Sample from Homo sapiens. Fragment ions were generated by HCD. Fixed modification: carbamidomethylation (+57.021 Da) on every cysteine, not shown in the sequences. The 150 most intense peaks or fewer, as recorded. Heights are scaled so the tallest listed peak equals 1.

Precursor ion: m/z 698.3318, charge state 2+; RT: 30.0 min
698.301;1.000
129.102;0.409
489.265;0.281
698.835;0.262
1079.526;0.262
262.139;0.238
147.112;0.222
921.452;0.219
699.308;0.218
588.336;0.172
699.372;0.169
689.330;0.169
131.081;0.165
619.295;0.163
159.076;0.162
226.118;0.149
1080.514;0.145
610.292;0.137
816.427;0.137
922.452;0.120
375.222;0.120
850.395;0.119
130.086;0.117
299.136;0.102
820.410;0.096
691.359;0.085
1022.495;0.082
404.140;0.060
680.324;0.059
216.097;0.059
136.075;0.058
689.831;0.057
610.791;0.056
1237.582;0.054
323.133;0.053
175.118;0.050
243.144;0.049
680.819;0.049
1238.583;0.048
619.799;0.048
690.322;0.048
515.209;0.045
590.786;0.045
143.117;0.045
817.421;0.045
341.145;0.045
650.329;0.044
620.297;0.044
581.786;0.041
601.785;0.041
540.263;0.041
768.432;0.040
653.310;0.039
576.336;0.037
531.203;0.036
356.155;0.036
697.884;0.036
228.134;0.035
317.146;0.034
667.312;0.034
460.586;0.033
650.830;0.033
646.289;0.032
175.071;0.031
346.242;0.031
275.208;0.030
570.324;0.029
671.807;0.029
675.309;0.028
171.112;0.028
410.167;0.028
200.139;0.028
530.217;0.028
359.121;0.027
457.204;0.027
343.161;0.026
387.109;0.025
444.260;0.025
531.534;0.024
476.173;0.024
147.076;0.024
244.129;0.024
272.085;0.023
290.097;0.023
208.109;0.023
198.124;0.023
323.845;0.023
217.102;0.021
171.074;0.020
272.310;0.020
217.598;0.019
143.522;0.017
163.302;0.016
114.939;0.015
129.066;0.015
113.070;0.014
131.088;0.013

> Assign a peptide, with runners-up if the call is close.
{"SAGTGTTEDTEAKK": "firm, 99%"}

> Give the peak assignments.
129.066 AG internal; 129.102 y1-H2O; 130.086 y1-NH3; 131.081 a2; 131.088 y1-NH3 isotope; 147.112 y1; 159.076 b2; 200.139 AK internal; 216.097 b3; 217.102 b3 isotope; 275.208 y2; 299.136 b4-H2O; 317.146 b4; 346.242 y3; 356.155 b5-H2O; 457.204 b6-H2O; 540.263 y10 2+; 576.336 y5; 581.786 y11-H2O 2+; 590.786 y11 2+; 610.292 y12-H2O 2+; 610.791 y12-H2O 2+ isotope; 619.295 y12 2+; 619.799 y12 2+ isotope; 620.297 y12 2+ 2nd isotope; 689.330 parent-H2O 2+; 689.831 parent-H2O 2+ isotope; 691.359 y6; 820.410 y7; 921.452 y8; 922.452 y8 isotope; 1022.495 y9; 1079.526 y10; 1237.582 y12; 1238.583 y12 isotope